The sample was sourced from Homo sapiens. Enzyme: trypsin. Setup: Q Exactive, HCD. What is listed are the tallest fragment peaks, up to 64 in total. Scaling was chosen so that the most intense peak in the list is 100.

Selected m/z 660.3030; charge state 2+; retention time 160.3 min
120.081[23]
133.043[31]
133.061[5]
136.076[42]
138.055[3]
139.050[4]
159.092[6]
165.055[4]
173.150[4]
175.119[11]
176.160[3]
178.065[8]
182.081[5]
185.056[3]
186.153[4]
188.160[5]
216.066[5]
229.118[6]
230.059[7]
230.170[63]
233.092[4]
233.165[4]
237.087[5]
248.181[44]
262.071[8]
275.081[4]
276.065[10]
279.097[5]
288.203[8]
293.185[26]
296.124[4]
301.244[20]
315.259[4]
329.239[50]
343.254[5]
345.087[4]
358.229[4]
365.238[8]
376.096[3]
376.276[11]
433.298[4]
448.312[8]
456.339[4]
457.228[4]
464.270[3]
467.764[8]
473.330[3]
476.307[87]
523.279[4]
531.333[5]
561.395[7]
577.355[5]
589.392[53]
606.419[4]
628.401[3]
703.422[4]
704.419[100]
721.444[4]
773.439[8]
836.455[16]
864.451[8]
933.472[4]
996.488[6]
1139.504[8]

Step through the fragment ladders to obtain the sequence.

The 2+ precursor ion, m/z 660.3030, has neutral mass 1318.591 Da.

Take a proton (1.007) as the start and read the b series from the N-terminus:
b1 329.239: +328.232 = V with the terminal +229.16
b2 476.307: +147.068 = F
b3 589.392: +113.085 = L/I
b4 704.419: +115.027 = D
b5 864.451: +160.032 = C(+57.02)
Last b ion to MH+ minus water: 437.14 = a gap (residues unknown)

From these steps alone: (tmt)-VFLDC(cam)<gap 437.14>. Mass does not tell L from I, so L stands for either.

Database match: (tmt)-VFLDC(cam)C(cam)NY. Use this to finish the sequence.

C(cam)NY weighs 437.137, for the gap of 437.14.
Peptide mass: 1318.589 Da (calculated).

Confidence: high, 99%
Fragment assignments:
m/z 704.419: b4
m/z 476.307: b2
m/z 230.170: cleaved tag
m/z 589.392: b3
m/z 329.239: b1
m/z 136.076: immonium Y
m/z 133.043: immonium C(cam)
m/z 120.081: immonium F
m/z 301.244: a1
m/z 836.455: a5
m/z 276.065: internal-DC(cam)
m/z 448.312: a2
m/z 864.451: b5
m/z 561.395: a3
m/z 229.118: internal-LD
m/z 279.097: y2-NH3
m/z 182.081: y1
m/z 275.081: internal-C(cam)N
m/z 296.124: y2